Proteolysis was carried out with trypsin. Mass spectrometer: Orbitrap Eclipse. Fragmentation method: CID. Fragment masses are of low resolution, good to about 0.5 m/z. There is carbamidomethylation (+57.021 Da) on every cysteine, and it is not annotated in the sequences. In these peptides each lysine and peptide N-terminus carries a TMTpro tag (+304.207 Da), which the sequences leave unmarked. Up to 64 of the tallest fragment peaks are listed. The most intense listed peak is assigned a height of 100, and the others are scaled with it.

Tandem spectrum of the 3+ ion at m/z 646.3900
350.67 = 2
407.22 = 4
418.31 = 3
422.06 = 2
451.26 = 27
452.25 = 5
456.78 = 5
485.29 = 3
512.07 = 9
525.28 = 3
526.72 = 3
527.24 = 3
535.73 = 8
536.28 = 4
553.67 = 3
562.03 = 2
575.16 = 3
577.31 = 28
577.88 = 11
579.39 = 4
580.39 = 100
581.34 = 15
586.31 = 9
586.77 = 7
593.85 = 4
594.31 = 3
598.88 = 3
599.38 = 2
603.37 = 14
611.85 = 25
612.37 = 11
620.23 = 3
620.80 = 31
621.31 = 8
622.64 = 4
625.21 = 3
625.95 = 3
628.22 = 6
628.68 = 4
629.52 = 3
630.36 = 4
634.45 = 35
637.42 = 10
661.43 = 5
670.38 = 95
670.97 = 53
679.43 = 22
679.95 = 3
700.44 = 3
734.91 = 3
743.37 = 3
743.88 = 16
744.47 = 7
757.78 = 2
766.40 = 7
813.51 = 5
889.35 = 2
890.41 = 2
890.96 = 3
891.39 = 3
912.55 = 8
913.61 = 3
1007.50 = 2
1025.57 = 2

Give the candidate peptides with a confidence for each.
GQPILVGTTSVEK
Conf.: 99%

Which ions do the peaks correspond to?
y1 = 451.26; y2 = 580.39; y3 = 679.43; y4 = 766.40; y7 = 1025.57; b4 = 700.44; b5 = 813.51; b6 = 912.55; b6(2+) = 456.78; b9(2+) = 586.31; b12(2+) = 743.88; y3-H2O = 661.43; b9-H2O(2+) = 577.31; b10-H2O(2+) = 620.80; b11-H2O(2+) = 670.38; y1 iso1 = 452.25; y2 iso1 = 581.34; b6 iso1 = 913.61

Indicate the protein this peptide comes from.
Protein translocase subunit SecA (secA, A0A291Q9L4), residues 447 to 459.

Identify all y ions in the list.
y1, y2, y3, y4 and y7.